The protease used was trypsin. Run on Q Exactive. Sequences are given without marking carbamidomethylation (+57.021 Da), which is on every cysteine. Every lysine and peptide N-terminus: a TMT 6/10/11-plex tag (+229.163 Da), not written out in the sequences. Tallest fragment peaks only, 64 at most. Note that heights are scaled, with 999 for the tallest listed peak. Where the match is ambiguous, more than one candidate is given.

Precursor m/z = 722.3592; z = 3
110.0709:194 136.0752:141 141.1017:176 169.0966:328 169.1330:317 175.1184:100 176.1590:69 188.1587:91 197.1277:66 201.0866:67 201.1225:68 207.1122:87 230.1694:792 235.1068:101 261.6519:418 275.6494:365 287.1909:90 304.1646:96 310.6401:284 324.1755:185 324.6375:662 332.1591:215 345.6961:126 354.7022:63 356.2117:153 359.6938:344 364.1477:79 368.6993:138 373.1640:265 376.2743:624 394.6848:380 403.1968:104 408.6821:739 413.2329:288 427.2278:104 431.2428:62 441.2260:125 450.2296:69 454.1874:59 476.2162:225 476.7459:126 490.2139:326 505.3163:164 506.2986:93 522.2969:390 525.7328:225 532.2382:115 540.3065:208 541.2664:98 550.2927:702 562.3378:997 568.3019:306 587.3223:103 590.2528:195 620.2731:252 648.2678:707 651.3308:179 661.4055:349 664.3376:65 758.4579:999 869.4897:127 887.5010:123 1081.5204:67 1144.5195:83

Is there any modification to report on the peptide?
Yes, the peptide is modified: phosphorylation on S2.

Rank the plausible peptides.
GS[+79.9663]GHPAYAEVEPVGEK (99%)

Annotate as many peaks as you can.
imm H	110.0709
imm Y	136.0752
internal PA-CO	141.1017
internal PA	169.0966
internal PV-CO	169.1330
internal PV	197.1277
internal AE	201.0866
internal AY-CO	207.1122
whole tag	230.1694
internal AY	235.1068
b4-H3PO4^2	275.6494
b1	287.1909
b5-H3PO4^2	324.1755
b4^2	324.6375
internal PAY	332.1591
b2-H3PO4	356.2117
b6-H3PO4^2	359.6938
internal YAE	364.1477
b5^2	373.1640
y1	376.2743
internal PAYA	403.1968
b6^2	408.6821
b3-H3PO4	413.2329
b7-H3PO4^2	441.2260
b2	454.1874
b8-H3PO4^2	476.7459
b7^2	490.2139
y2	505.3163
b8^2	525.7328
internal PAYAE	532.2382
b9-H3PO4^2	541.2664
b4-H3PO4	550.2927
y3	562.3378
b9^2	590.2528
a4	620.2731
b4	648.2678
y4	661.4055
y5	758.4579
y6-H2O	869.4897
y6	887.5010
b9-H3PO4	1081.5204